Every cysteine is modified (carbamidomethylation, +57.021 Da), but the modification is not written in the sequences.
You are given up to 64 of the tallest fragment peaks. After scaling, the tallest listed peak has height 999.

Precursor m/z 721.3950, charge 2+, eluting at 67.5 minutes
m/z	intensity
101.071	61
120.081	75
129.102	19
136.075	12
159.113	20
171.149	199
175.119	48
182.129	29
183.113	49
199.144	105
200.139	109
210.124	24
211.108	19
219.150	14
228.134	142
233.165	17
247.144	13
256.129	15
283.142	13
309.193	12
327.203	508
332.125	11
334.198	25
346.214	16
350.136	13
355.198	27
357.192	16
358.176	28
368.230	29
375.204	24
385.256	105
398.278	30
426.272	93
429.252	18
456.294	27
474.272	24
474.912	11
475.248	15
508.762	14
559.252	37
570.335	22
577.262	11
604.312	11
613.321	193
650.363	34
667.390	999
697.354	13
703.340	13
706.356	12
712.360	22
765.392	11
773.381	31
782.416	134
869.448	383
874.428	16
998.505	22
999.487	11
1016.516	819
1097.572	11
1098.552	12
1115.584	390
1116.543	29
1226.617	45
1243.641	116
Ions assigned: 667.390 y6, 1016.516 y9, 327.203 b3, 1115.584 y10, 869.448 y8, 171.149 a2, 613.321 y11-18(2+), 228.134 int(VQ), 782.416 y7, 1243.641 y11, 200.139 int(VQ-28), 385.256 y3, 199.144 b2, 426.272 b4, 120.081 immonium F, 101.071 immonium Q, 175.119 y1, 1226.617 y11-17, 650.363 y6-17, 398.278 a4, 368.230 y3-17, 456.294 y4, 334.198 y6(2+), 474.272 int(VQVF), 375.204 int(QVF), 570.335 y5, 998.505 y9-18, 508.762 y9(2+), 219.150 int(VF-28), 247.144 int(VF), 283.142 int(PNA), 350.136 int(FSD), 1098.552 y10-17, 309.193 b3-18, 1097.572 y10-18, 765.392 y7-17, 999.487 y9-17, 332.125 int(FSD-18)
Candidates, best first:
* VVQVFSDPNAPLR - 0.99
Share of listed intensity explained: 90% | Backbone bonds with an ion: 10 of 12 | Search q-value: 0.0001 | Species: Pisum sativum | Residues whose order the peaks leave open: P11-L12

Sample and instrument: The sample originates from Lathyrus oleraceus. Experimental condition: material: chloroplast membrane fraction; extract: sucrose gradient membrane fraction, in-gel tryptic digest. The protease here was trypsin. Instrument = Orbitrap Eclipse.